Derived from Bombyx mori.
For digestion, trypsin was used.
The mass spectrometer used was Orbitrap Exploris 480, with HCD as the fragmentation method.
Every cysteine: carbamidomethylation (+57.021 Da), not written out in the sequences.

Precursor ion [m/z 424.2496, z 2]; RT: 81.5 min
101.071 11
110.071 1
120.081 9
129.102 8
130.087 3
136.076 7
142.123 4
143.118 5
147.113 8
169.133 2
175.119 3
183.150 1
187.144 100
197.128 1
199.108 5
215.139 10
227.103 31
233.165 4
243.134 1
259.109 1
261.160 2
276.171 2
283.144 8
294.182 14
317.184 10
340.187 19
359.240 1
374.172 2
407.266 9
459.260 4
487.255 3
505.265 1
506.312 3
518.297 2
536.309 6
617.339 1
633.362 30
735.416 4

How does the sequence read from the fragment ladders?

Taking the precursor at m/z 424.2496 with its charge of 2+, we get a neutral mass of 846.485 Da.

y series from the C-terminal end, starting value H2O + H+ (19.018):
y1 147.113: +128.095 = K
y2 294.182: +147.069 = F
y3 407.266: +113.084 = L/I
y4 536.309: +129.043 = E
y5 633.362: +97.053 = P
Between the last y ion and the whole peptide (MH+): 214.13 = a gap that may be L/I + T (this step gives no order)

Reading, N- to C-terminus: {214.13}PELFK (unresolved stretches are given as masses). L stands for leucine or isoleucine, which have the same mass.

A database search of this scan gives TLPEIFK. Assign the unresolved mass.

TL accounts for the 214.13 gap (calc. 214.132).
Calculated mass 846.485 Da; observed 846.485 Da.

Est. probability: 0.99
Ions assigned:
immonium F 120.08
y(1)-H2O 129.10
y(1)-NH3 130.09
y(1) 147.11
a(2) 187.14
b(2)-H2O 197.13
int. PE-CO 199.11
b(2) 215.14
int. PE 227.10
int. IF-CO 233.17
int. EI 243.13
int. IF 261.16
y(2)-H2O 276.17
y(2) 294.18
y(5)²⁺ 317.18
int. LPE 340.19
y(3) 407.27
int. PEIF 487.26
y(4)-H2O 518.30
y(4) 536.31
y(5) 633.36